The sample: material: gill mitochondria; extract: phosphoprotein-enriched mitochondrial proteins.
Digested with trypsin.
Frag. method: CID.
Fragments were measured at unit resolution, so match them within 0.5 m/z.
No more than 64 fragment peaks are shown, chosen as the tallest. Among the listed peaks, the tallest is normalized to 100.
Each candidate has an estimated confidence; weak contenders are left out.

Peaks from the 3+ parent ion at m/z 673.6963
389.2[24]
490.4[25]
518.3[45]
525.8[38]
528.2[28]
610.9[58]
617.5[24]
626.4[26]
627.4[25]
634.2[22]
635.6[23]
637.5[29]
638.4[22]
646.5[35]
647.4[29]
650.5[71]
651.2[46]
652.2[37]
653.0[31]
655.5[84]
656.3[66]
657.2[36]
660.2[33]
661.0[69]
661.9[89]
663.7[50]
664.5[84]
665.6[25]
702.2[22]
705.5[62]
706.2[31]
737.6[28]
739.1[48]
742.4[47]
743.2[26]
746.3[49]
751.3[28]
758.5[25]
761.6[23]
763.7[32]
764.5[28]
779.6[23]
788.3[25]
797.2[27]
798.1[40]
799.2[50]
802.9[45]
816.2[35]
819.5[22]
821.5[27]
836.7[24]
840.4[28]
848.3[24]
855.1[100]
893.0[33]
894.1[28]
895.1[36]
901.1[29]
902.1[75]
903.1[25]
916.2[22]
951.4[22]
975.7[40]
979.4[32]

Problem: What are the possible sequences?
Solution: LTSIIGTIGLAC[Carbamidomethyl]DSVETLR
Estimated probability: 0.99

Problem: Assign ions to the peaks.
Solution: 389.2 (y3), 518.3 (y4), 617.5 (y5), 819.5 (y7), 979.4 (y8), 490.4 (y8 2+), 525.8 (y9 2+), 610.9 (y11 2+), 746.3 (y14 2+), 802.9 (y15 2+), 528.2 (b5), 702.2 (b14 2+), 751.3 (b15 2+), 816.2 (b16 2+)

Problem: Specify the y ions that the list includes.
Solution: y3, y4, y5, y7, y8, y9, y11, y14 and y15.

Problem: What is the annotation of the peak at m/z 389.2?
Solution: m/z 389.2 is assigned as y3, that is, the last 3 residues (TLR), charge 1+.